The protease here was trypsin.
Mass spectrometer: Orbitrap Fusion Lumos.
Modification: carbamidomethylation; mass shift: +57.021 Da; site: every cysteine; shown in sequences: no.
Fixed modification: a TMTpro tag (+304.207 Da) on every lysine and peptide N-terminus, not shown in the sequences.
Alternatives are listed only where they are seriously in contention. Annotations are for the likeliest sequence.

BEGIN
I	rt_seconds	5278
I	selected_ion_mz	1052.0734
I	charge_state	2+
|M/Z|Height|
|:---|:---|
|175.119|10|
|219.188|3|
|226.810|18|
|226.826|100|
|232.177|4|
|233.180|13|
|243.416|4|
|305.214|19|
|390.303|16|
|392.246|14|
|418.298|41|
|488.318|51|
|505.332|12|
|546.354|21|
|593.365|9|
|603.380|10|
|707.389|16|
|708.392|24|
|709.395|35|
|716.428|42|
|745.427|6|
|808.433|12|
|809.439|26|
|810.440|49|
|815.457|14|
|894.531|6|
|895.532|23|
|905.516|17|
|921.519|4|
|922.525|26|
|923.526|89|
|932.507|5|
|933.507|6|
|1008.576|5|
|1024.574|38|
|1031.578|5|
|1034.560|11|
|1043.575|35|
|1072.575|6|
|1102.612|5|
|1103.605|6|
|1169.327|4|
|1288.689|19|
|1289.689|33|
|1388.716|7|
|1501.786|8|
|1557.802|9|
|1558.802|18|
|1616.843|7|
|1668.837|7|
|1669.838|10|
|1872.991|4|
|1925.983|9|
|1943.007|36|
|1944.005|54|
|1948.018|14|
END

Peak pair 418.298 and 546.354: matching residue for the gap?
A difference of 128.056 is observed; it matches glutamine (Q), residue mass 128.059.

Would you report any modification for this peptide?
No modification to report.

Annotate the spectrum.
y1 175.119 | cleaved tag 305.214 | a1 390.303 | b1 418.298 | y4 488.318 | b2 546.354 | b3 603.380 | y6 716.428 | b5 815.457 | y8 932.507 | y8+i 933.507 | y9 1031.578 | b7 1072.575 | y10 1102.612 | y11 1288.689 | y14 1557.802 | y15-NH3 1668.837 | y15-NH3+i 1669.838

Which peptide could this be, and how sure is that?
- LQGPDWAVTDLDLSLR (high, 99%)

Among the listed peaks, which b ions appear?
b1, b2, b3, b5 and b7.

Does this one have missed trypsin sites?
Count: 0.

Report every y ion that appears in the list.
y1, y4, y6, y8, y9, y10, y11 and y14.

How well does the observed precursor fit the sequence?
From the calculated m/z, 1052.0739, an error of -0.5 ppm follows.